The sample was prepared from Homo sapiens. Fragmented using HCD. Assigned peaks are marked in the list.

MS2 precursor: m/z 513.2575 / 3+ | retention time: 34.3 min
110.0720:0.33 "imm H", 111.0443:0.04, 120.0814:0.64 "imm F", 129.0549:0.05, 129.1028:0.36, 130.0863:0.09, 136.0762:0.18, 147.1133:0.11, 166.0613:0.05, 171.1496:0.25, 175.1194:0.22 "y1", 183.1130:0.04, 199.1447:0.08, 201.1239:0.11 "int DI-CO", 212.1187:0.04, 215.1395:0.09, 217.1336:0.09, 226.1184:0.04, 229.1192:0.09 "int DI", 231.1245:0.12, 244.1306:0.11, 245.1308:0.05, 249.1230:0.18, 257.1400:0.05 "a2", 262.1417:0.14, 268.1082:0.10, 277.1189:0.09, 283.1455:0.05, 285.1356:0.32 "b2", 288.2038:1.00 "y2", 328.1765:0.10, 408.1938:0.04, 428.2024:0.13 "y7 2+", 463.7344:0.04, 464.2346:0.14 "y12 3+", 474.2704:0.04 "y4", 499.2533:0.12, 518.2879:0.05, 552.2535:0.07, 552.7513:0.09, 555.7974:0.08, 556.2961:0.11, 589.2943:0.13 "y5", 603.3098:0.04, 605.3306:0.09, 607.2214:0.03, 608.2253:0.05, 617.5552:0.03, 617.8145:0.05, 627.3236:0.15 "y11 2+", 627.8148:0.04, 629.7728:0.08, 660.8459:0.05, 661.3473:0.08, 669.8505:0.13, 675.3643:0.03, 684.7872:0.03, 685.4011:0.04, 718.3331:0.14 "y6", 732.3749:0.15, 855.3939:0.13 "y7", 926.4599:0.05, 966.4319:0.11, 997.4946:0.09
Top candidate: FHGVNKHEDADIR (secure)
Modified residues: none; Formula: C66H100N22O21; Calculated monoisotopic mass: 1536.7433 Da; Error: +4.8 ppm; Explained intensity: 46%; Cleavages seen: 8 of 12; Protein: Beta-glucuronidase (GUSB, P08236); Position in protein: 345-357; Residues whose order the peaks leave open: G3-K6, A10-D11